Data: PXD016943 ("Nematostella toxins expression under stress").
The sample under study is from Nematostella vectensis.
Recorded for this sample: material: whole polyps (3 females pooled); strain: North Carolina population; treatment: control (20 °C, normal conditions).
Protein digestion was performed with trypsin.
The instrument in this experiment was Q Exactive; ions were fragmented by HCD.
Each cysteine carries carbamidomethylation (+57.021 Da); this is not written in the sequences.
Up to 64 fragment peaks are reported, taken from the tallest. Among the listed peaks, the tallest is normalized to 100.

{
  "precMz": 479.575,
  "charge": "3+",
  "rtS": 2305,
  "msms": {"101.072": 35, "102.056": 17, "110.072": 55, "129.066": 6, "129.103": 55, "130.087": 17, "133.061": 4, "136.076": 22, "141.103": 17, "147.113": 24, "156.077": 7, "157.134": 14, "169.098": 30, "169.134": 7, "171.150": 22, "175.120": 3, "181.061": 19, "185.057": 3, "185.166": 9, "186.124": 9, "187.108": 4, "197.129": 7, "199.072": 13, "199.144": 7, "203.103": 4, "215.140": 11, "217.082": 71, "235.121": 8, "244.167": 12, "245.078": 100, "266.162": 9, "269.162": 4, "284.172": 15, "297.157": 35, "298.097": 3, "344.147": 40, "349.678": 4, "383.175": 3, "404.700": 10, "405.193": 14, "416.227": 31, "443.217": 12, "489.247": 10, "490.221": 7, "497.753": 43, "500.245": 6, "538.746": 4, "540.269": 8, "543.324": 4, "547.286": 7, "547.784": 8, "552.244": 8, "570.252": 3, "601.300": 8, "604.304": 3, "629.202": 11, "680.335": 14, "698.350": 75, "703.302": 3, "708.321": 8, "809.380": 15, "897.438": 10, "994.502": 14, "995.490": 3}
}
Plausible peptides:
  DEVVPAQPTSEHK	0.99
Modified residues: none; Calculated mass: 1435.6943 Da; Backbone bonds with an ion: 9 of 12; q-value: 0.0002; Protein match: 40S ribosomal protein S3 (NEMVEDRAFT_v1g158071, A7RFX1); Position in protein: 215-227; Taxon: Nematostella vectensis; Residues the ladder does not order: D1-E2, A6-Q7, S10-E11
Ion assignments:
147.113,y(1)
284.172,y(2)
500.245,y(4)
601.300,y(5)
698.350,y(6)
349.678,y(6)^2+
897.438,y(8)
994.502,y(9)
497.753,y(9)^2+
547.286,y(10)^2+
245.078,b(2)
344.147,b(3)
443.217,b(4)
540.269,b(5)
129.103,y(1)-18
130.087,y(1)-17
266.162,y(2)-18
680.335,y(6)-18
809.380,y(7)-17
404.700,y(7)-18^2+
405.193,y(7)-17^2+
217.082,a(2)
141.103,internal PA-28
169.098,internal PA
169.134,internal VP-28
171.150,internal VV-28
197.129,internal VP
199.144,internal VV
297.157,internal PAQ
552.244,internal PTSEH
101.072,immonium Q
102.056,immonium E
110.072,immonium H
547.784,y(10)^2+ 13C